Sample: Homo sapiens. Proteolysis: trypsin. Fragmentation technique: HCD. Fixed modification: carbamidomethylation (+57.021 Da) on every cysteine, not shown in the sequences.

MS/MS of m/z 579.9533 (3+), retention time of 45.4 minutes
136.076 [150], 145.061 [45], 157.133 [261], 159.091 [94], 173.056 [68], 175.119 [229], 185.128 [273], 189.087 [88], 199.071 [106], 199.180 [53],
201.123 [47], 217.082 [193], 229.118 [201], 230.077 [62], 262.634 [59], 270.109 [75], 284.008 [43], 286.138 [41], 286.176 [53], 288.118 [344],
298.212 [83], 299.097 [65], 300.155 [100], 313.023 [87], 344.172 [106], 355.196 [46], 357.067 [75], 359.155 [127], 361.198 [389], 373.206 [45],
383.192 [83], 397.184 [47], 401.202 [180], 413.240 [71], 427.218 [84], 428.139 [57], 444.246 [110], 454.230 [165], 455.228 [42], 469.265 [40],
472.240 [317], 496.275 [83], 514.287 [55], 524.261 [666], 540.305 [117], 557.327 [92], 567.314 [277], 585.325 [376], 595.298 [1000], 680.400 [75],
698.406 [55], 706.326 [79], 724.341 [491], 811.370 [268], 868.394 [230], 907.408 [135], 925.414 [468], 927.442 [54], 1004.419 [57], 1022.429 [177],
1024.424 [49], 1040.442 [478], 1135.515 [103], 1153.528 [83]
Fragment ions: {"595.30": "y4", "524.26": "y3", "724.34": "y5", "1040.44": "y9", "925.41": "y8", "361.20": "y2", "585.33": "b6", "288.12": "int(ATD)", "472.24": "b5", "567.31": "b6-H2O", "185.13": "b2", "811.37": "y6", "157.13": "a2", "868.39": "y7", "175.12": "y1", "229.12": "int(LD)", "217.08": "int(TD)", "401.20": "b4", "1022.43": "y9-H2O", "454.23": "b5-H2O", "136.08": "immonium Y", "907.41": "y8-H2O", "359.16": "int(ATDA)", "444.25": "a5", "344.17": "y2-NH3", "199.07": "int(TD-H2O)", "1135.52": "y10-H2O", "300.16": "int(DAL)", "159.09": "immonium W", "557.33": "a6", "189.09": "int(TD-CO)", "383.19": "b4-H2O", "298.21": "int(ALL)", "1153.53": "y10", "706.33": "y5-H2O", "680.40": "b7-H2O", "270.11": "int(ATD-H2O)", "413.24": "int(DALL)", "173.06": "int(DG)", "230.08": "int(DGG)", "262.63": "y3^2+", "698.41": "b7", "286.18": "b3", "201.12": "int(LD-CO)", "397.18": "y6-H2O^2+", "145.06": "int(GS)", "373.21": "a4", "286.14": "int(LDG)"}
Rank 1: LATDALLDGGSEAYWR, 0.99
Chemical formula: C77H116N20O26 | Calculated mass: 1736.8370 Da | Mass error: +0.6 ppm | Matched intensity: 90% | Organism: Homo sapiens | Observed mass: 1736.838 Da | Order not shown by the fragments: L1-A2